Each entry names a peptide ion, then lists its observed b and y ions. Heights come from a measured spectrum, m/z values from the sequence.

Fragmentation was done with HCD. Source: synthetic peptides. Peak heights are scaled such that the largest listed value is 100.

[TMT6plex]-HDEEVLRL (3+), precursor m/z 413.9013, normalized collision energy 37
132.102, 7 "y1" / 184.118, 76 "b1²⁺" / 241.632, 58 "b2²⁺" / 250.681, 2 "y4²⁺" / 288.203, 60 "y2" / 306.153, 31 "b3²⁺" / 367.229, 100 "b1" / 370.674, 12 "b4²⁺" / 401.287, 62 "y3" / 482.256, 80 "b2" /
500.355, 56 "y4" / 611.299, 22 "b3" / 629.398, 38 "y5" / 758.441, 10 "y6" / 873.468, 5 "y7"

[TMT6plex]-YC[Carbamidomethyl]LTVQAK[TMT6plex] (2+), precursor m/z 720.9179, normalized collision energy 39
376.276, 100 "y1" / 393.234, 81 "b1" / 447.313, 82 "y2" / 553.264, 90 "b2" / 575.371, 85 "y3" / 666.348, 53 "b3" / 674.440, 46 "y4" / 767.396, 87 "b4" / 775.488, 52 "y5" / 866.464, 48 "b5" /
888.572, 20 "y6" / 994.523, 38 "b6" / 1048.602, 26 "y7" / 1065.560, 16 "b7"

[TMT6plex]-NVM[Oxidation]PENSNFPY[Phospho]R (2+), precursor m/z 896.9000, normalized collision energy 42
175.119, 36 "y1" / 344.213, 100 "b1" / 418.149, 3 "y2" / 443.282, 55 "b2" / 515.201, 25 "y3" / 590.317, 15 "b3" / 602.245, 4 "y9²⁺" / 662.270, 14 "y4" / 776.313, 6 "y5" / 816.412, 10 "b5" /
863.345, 8 "y6" / 977.388, 10 "y7" / 1203.483, 24 "y9"

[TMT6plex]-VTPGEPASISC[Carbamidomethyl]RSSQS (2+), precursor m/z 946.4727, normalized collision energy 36
234.108, 3 "y2" / 329.239, 97 "b1" / 430.286, 100 "b2" / 584.361, 7 "b4" / 590.275, 3 "y11²⁺" / 713.403, 52 "b5" / 731.833, 8 "y14²⁺" / 742.890, 12 "b12²⁺" / 782.357, 4 "y15²⁺" / 786.406, 4 "b13²⁺" /
811.336, 10 "y7" / 829.922, 6 "b14²⁺" / 881.493, 10 "b7" / 893.951, 14 "b15²⁺" / 968.525, 10 "b8" / 1011.452, 7 "y9" / 1081.609, 9 "b9" / 1179.542, 62 "y11" / 1365.606, 6 "y13" / 1462.659, 34 "y14" /
1563.707, 11 "y15"

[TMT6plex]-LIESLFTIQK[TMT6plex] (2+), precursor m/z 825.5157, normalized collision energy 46
343.254, 100 "b1" / 376.276, 32 "y1" / 456.338, 35 "b2" / 504.334, 23 "y2" / 585.381, 46 "b3" / 617.418, 9 "y3" / 654.392, 12 "y9²⁺" / 672.413, 44 "b4" / 718.466, 7 "y4" / 785.497, 17 "b5" /
865.534, 3 "y5" / 932.565, 8 "b6" / 1033.613, 3 "b7"

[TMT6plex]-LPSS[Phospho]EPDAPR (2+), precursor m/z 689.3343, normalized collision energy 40
175.119, 35 "y1" / 272.172, 19 "y2" / 278.148, 2 "y5²⁺" / 343.209, 100 "y3" / 343.254, 79 "b1" / 440.307, 4 "b2" / 458.236, 2 "y4" / 527.339, 5 "b3" / 555.289, 38 "y5" / 684.331, 7 "y6" /
920.433, 8 "b6"

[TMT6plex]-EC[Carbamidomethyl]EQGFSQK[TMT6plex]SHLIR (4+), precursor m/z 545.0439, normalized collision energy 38
175.119, 34 "y1" / 269.677, 5 "y4²⁺" / 288.203, 10 "y2" / 313.193, 2 "y5²⁺" / 328.217, 2 "y6³⁺" / 359.213, 43 "b1" / 370.903, 2 "y7³⁺" / 399.914, 10 "y8³⁺" / 401.287, 18 "y3" / 448.936, 4 "y9³⁺" /
467.944, 4 "y10³⁺" / 491.822, 20 "y6²⁺" / 519.243, 72 "b2" / 538.346, 11 "y4" / 555.851, 25 "y7²⁺" / 599.367, 100 "y8²⁺" / 625.378, 19 "y5" / 648.286, 51 "b3" / 672.901, 34 "y9²⁺" / 701.412, 88 "y10²⁺" /
765.441, 9 "y11²⁺" / 776.345, 13 "b4" / 833.366, 28 "b5"

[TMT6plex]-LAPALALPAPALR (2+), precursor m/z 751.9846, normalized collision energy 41
175.119, 35 "y1" / 288.203, 3 "y2" / 343.254, 100 "b1" / 414.291, 63 "b2" / 456.293, 15 "y4" / 511.344, 4 "b3" / 527.330, 2 "y5" / 582.381, 22 "b4" / 624.383, 30 "y6" / 695.465, 22 "b5" /
737.467, 9 "y7" / 766.502, 31 "b6" / 808.504, 11 "y8" / 879.586, 15 "b7" / 921.588, 6 "y9" / 992.625, 6 "y10" / 1047.676, 2 "b9" / 1089.678, 48 "y11" / 1160.715, 23 "y12"

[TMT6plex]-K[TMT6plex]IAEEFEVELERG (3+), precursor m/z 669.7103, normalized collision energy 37
232.140, 47 "y2" / 294.218, 59 "b1²⁺" / 350.760, 44 "b2²⁺" / 361.183, 10 "y3" / 386.278, 49 "b3²⁺" / 450.800, 59 "b4²⁺" / 474.267, 45 "y4" / 515.321, 78 "b5²⁺" / 587.428, 10 "b1" / 588.855, 38 "b6²⁺" /
603.310, 18 "y5" / 653.376, 100 "b7²⁺" / 700.512, 3 "b2" / 702.378, 32 "y6" / 702.911, 28 "b8²⁺" / 767.432, 34 "b9²⁺" / 771.549, 3 "b3" / 823.974, 3 "b10²⁺" / 831.421, 15 "y7" / 888.495, 3 "b11²⁺" /
900.592, 4 "b4" / 978.489, 18 "y8" / 1029.635, 5 "b5" / 1107.532, 12 "y9" / 1176.703, 1 "b6" / 1236.574, 8 "y10" / 1305.745, 3 "b7" / 1307.611, 10 "y11" / 1420.695, 5 "y12"

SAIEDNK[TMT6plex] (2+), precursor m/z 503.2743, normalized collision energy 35
159.076, 24 "b2" / 272.160, 24 "b3" / 367.698, 2 "y4²⁺" / 376.276, 35 "y1" / 401.203, 4 "b4" / 424.240, 7 "y5²⁺" / 490.319, 65 "y2" / 605.346, 97 "y3" / 734.388, 100 "y4" / 847.472, 10 "y5"

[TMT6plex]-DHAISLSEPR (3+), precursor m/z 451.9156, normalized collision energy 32
175.119, 9 "y1" / 241.632, 71 "b2²⁺" / 272.172, 63 "y2" / 277.150, 51 "b3²⁺" / 333.692, 9 "b4²⁺" / 345.197, 15 "b1" / 377.208, 17 "b5²⁺" / 401.214, 4 "y3" / 482.256, 78 "b2" / 488.246, 37 "y4" /
553.293, 76 "b3" / 601.330, 23 "y5" / 666.377, 6 "b4" / 688.362, 100 "y6" / 753.409, 4 "b5" / 801.446, 17 "y7" / 872.484, 3 "y8"

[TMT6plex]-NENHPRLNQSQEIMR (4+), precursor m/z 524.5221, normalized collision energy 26
175.119, 14 "y1" / 362.682, 43 "b4²⁺" / 419.243, 43 "y3" / 444.904, 71 "b9³⁺" / 473.256, 29 "b2" / 473.915, 86 "b10³⁺" / 503.597, 43 "y12³⁺" / 516.601, 43 "b11³⁺" / 541.611, 29 "y13³⁺" / 548.286, 100 "y4" /
559.615, 43 "b12³⁺" / 587.299, 29 "b3" / 602.823, 14 "b8²⁺" / 666.852, 43 "b9²⁺" / 676.345, 57 "y5" / 686.362, 100 "y11²⁺" / 710.368, 29 "b10²⁺" / 763.377, 14 "y6" / 774.397, 14 "b11²⁺"